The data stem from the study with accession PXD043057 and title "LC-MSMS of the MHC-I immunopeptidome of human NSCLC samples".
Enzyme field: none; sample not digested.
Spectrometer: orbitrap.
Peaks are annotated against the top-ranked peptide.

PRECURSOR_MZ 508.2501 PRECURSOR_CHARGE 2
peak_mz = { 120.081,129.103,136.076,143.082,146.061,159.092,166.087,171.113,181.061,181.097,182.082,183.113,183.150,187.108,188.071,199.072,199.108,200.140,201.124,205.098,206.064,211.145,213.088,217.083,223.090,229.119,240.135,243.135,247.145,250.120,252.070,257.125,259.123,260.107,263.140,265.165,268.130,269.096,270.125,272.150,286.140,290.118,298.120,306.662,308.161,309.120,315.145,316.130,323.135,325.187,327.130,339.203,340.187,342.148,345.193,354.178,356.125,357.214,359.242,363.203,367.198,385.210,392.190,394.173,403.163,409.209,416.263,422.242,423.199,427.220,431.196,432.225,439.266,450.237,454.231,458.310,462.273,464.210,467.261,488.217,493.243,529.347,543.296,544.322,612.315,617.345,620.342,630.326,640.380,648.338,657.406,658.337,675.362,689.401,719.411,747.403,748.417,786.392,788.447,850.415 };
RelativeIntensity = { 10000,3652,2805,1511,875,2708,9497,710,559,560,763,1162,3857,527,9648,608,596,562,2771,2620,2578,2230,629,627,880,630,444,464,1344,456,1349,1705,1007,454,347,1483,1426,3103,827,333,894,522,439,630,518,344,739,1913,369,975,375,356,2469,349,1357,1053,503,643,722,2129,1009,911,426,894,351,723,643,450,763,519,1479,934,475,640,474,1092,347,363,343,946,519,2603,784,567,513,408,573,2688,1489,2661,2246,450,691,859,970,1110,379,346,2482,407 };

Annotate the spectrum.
[(166.087, "y1 +F"), (269.096, "y2 +C"), (200.140, "b2 +KA"), (363.203, "b3 +Y"), (648.338, "b6 +PTS"), (747.403, "b7 +V"), (850.415, "b8 +C"), (183.113, "b2-NH3"), (345.193, "b3-H2O"), (543.296, "b5-H2O"), (272.150, "b5-H2O++"), (630.326, "b6-H2O"), (620.342, "a6"), (719.411, "a7"), (268.130, "int PTS-H2O"), (286.140, "int PTS"), (290.118, "int SVC"), (385.210, "int PTSV"), (120.081, "immonium F"), (136.076, "immonium Y")]

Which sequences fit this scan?
* KAYPTSVCF (prob. 0.99)
Probably co-isolated: EVMQAVARL, charge 2, m/z 508.78; its peaks: b2 229.119, y3 359.242, y4 458.310, b4 488.217, y5 529.347, y6 657.406, y7 788.447